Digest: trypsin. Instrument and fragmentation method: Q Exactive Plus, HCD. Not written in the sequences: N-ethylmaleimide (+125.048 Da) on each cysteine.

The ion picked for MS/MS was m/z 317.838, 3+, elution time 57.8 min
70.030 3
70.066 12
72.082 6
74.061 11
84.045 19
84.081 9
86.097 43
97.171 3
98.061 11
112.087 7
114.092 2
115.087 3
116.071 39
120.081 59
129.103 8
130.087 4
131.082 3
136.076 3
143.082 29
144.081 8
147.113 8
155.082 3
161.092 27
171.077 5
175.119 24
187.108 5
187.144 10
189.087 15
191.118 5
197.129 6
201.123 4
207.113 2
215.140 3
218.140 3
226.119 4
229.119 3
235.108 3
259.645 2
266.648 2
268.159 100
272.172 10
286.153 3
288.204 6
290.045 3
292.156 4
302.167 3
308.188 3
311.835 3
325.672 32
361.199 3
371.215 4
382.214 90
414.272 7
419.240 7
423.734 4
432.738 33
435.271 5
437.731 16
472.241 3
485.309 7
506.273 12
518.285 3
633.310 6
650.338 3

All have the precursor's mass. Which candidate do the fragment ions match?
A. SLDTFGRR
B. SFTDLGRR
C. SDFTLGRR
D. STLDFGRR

D, that is, STLDFGRR. How many b and y ions match? 4 for A, 3 for B, 2 for C and 7 for D.

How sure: confident, 99%
Annotation: 268.159 -> y4(2+) | 382.214 -> y6(2+) | 120.081 -> immonium F | 86.097 -> immonium L/I | 432.738 -> y7(2+) | 325.672 -> y5(2+) | 161.092 -> a2 | 175.119 -> y1 | 189.087 -> b2 | 74.061 -> immonium T | 187.144 -> int(TL-CO) | 112.087 -> immonium R-NH3 | 197.129 -> int(TL-H2O) | 633.310 -> y5-NH3 | 171.077 -> b2-H2O | 201.123 -> int(LD-CO) | 371.215 -> y3-NH3 | 423.734 -> y7-H2O(2+) | 650.338 -> y5 | 311.835 -> prec-H2O(3+) | 518.285 -> y4-NH3 | 229.119 -> int(LD) | 215.140 -> int(TL) | 361.199 -> int(FGR) | 259.645 -> y4-NH3(2+)